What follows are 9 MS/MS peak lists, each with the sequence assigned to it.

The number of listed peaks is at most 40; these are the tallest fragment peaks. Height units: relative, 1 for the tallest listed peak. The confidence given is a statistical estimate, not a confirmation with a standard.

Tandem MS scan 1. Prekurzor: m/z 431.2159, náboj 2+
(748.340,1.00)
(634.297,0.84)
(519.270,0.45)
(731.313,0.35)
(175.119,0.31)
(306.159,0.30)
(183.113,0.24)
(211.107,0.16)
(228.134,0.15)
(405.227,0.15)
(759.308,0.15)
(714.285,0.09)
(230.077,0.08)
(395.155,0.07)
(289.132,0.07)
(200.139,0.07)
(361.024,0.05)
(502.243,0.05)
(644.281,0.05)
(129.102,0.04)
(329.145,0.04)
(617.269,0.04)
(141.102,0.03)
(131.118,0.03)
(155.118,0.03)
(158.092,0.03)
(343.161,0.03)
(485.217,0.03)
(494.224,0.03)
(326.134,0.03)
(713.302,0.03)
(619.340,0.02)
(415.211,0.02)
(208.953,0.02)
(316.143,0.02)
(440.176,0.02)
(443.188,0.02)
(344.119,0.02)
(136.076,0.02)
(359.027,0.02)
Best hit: LNDNVMR
How sure: confident, 99%
Molecular formula: C34H60N12O12S
Intensity explained: 81%
Neutral mass: 860.417 Da
Fragment matches:
y1-NH3	158.092
y1	175.119
a2	200.139
b2-NH3	211.107
b2	228.134
int(ND)	230.077
y2-NH3	289.132
y2	306.159
b3-NH3	326.134
int(DNV)	329.145
b3	343.161
int(NDN)	344.119
y3	405.227
b4-NH3	440.176
int(NDNV)	443.188
y4-NH3	502.243
y4	519.270
y5-NH3	617.269
y5	634.297
y6-NH3	731.313
y6	748.340

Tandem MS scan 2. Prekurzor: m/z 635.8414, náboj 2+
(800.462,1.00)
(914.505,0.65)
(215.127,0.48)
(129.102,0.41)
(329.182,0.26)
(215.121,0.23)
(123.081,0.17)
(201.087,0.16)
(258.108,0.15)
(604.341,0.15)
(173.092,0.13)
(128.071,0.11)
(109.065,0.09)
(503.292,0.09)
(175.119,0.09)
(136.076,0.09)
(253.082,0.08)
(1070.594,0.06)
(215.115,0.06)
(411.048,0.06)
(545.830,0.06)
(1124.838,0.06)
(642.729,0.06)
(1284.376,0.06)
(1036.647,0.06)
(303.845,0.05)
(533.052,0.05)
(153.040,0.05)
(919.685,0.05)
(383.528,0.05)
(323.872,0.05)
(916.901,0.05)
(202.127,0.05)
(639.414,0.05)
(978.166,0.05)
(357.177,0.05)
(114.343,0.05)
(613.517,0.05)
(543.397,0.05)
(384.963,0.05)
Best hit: AEGVNPVTGVATR
How sure: confident, 99%
Molecular formula: C53H91N17O19
Intensity explained: 50%
Neutral mass: 1269.668 Da
Fragment matches:
a2	173.092
y1	175.119
b2	201.087
b3	258.108
a4	329.182
b4	357.177
y5	503.292
y6	604.341
y8	800.462
y9	914.505
y11	1070.594

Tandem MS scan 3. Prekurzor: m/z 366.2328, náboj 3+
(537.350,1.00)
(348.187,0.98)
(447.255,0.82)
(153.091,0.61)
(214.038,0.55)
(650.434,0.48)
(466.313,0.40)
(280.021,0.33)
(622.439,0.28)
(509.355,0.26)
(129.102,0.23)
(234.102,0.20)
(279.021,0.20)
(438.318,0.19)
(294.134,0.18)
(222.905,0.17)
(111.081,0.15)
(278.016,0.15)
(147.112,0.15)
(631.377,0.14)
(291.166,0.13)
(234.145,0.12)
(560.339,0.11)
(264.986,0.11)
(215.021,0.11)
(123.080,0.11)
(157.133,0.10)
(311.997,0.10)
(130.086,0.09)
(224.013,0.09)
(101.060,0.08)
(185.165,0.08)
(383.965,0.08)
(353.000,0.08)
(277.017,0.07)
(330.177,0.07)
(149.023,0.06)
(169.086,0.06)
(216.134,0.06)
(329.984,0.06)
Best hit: RPLVAIVGGSK
How sure: confident, 99%
Molecular formula: C49H89N15O13
Intensity explained: 60%
Neutral mass: 1095.677 Da
Fragment matches:
y1-H2O	129.102
y1-NH3	130.086
y1	147.112
y2-H2O	216.134
y2	234.145
y3	291.166
y4-H2O	330.177
y4	348.187
a4	438.318
y5	447.255
b4	466.313
a5	509.355
b5	537.350
y6	560.339
a6	622.439
y7	631.377
b6	650.434

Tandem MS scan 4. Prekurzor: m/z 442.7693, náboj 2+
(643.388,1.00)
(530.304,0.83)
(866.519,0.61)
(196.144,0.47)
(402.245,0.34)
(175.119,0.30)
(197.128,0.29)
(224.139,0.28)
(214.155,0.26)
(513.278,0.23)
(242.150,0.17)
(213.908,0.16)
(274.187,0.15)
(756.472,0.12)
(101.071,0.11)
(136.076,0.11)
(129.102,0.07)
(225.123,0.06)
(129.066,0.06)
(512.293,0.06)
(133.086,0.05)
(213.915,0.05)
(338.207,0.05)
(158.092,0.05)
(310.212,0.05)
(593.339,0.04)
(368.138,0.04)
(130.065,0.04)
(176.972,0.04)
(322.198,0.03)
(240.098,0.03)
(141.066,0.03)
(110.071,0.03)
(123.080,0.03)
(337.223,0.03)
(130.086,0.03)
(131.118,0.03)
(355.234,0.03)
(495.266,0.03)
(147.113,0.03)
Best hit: QLIQQVR
How sure: confident, 99%
Molecular formula: C38H69N13O11
Intensity explained: 65%
Neutral mass: 883.524 Da
Fragment matches:
a1	101.071
y1-NH3	158.092
y1	175.119
a2	214.155
b2-H2O	224.139
b2-NH3	225.123
b2	242.150
y2	274.187
y5(2+)	322.198
b3-H2O	337.223
b3-NH3	338.207
b3	355.234
y3	402.245
y4-H2O	512.293
y4-NH3	513.278
y4	530.304
b5-H2O	593.339
y5	643.388
y6	756.472

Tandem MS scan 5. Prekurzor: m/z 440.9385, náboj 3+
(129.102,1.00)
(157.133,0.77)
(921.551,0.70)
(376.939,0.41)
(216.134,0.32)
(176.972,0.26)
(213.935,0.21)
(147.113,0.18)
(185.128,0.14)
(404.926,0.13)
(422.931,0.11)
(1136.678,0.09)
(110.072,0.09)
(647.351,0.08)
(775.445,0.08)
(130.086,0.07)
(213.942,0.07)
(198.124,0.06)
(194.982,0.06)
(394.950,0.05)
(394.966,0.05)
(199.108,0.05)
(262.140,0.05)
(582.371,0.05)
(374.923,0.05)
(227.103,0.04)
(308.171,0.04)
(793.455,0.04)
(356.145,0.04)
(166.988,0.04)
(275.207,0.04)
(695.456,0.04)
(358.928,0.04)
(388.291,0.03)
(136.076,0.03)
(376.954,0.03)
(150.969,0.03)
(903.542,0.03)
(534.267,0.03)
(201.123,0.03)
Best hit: ALSKPELGHLKK
How sure: confident, 99%
Molecular formula: C60H105N17O16
Intensity explained: 60%
Neutral mass: 1319.794 Da
Fragment matches:
imm(H)	110.072
y1-H2O	129.102
y1-NH3	130.086
y1	147.113
a2	157.133
b2	185.128
y2	275.207
int(LGH)	308.171
y3	388.291
int(PELGH)	534.267
y5	582.371
int(PELGHL)	647.351
y6	695.456
y8-H2O	903.542
y8	921.551
y10	1136.678

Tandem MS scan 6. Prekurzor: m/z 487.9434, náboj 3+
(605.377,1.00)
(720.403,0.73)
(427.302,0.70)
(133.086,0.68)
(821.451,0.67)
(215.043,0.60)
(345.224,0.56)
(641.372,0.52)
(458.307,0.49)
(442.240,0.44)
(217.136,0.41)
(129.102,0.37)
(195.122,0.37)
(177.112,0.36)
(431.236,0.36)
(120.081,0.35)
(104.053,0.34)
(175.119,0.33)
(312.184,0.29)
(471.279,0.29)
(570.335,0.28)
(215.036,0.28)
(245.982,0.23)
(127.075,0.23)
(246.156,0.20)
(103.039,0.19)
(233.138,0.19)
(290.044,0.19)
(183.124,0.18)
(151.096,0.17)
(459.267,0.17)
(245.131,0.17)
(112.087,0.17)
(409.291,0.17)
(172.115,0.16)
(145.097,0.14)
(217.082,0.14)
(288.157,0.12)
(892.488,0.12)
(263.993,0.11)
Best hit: RGIDKATDFLVAR
How sure: confident, 99%
Molecular formula: C64H108N20O19
Intensity explained: 47%
Neutral mass: 1460.808 Da
Fragment matches:
imm(R-NH3)	112.087
imm(F)	120.081
y1	175.119
int(TD)	217.082
y2	246.156
b6-H2O(2+)	312.184
y3	345.224
b4	442.240
y4	458.307
b5	570.335
y5	605.377
b6	641.372
y6	720.403
y7	821.451
y8	892.488

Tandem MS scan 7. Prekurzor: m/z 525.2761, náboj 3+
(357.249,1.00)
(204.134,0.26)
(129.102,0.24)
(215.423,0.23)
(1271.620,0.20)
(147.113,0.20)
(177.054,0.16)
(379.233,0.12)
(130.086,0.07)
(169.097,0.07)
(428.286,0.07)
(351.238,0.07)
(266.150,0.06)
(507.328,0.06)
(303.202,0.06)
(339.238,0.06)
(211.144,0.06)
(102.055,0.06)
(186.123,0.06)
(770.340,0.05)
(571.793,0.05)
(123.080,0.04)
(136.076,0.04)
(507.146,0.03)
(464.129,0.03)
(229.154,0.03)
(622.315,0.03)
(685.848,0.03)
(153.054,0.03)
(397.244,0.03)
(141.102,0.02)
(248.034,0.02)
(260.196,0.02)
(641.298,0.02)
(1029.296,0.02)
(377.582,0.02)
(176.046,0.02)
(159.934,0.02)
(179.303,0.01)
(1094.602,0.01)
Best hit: RRESEELIEEVGK
How sure: fairly confident, 90%
Molecular formula: C65H112N20O25
Intensity explained: 35%
Neutral mass: 1572.806 Da
Fragment matches:
imm(E)	102.055
y1-H2O	129.102
y1-NH3	130.086
y1	147.113
y2-H2O	186.123
y2	204.134
y3	303.202
b9(2+)	571.793
b5-NH3	641.298
b11(2+)	685.848
b6-NH3	770.340
b10	1271.620

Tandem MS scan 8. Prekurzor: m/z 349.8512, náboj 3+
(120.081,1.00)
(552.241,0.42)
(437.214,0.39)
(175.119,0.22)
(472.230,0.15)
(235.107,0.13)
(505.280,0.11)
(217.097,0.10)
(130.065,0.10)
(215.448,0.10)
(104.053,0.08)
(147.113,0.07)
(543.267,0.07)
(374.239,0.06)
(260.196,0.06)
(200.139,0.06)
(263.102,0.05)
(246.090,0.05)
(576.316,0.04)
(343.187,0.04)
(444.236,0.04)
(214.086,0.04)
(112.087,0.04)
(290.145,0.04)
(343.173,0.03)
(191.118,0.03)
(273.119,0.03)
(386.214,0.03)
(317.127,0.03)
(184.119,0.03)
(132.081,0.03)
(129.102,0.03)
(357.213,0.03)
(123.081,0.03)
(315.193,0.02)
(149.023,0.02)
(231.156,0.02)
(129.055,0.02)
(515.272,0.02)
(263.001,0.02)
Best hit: RWEAMNIK
How sure: confident, 99%
Molecular formula: C46H74N14O12S
Intensity explained: 33%
Neutral mass: 1046.532 Da
Fragment matches:
imm(M)	104.053
imm(R-NH3)	112.087
y1-H2O	129.102
y1	147.113
y2	260.196
a2	315.193
int(AMN)	317.127
b2	343.187
y3-NH3	357.213
y3	374.239
y7-H2O(2+)	437.214
a3	444.236
b3	472.230
y4	505.280
a4	515.272
b4	543.267
y5	576.316

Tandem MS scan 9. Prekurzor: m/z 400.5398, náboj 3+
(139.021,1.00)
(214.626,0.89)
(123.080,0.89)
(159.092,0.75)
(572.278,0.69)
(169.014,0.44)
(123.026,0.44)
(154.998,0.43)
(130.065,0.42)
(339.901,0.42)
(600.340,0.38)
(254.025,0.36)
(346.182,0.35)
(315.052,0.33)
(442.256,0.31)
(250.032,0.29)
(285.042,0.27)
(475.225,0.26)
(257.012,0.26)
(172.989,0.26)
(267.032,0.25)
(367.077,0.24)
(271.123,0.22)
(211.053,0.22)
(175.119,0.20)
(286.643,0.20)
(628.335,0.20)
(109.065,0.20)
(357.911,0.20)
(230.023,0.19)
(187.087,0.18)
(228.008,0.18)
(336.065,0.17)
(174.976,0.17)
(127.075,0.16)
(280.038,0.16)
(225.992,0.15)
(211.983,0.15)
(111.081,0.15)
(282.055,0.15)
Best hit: RVWWPEGNR
How sure: confident, 99%
Molecular formula: C55H78N18O13
Intensity explained: 25%
Neutral mass: 1198.598 Da
Fragment matches:
imm(W)	159.092
y1	175.119
y5(2+)	286.643
y3	346.182
b3	442.256
y4	475.225
y5	572.278
a4	600.340
b4	628.335

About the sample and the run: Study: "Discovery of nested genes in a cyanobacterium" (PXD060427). Source organism: Synechocystis sp. PCC 6803. High-density culture, rhamnose induction 24 h, bead lysis, DDM solubilisation, anti-FLAG M2 co-IP, FLAG peptide elution; Lys-C/trypsin digestion, StageTip cleanup; EASY-nLC 1200 C18 36 min gradient, Q Exactive HF DDA top7 HCD. Proteins were cut into peptides with trypsin. The measurements were made on Q Exactive HF. Multiply charged fragments may be listed at their singly charged m/z, since the data were charge-deconvoluted.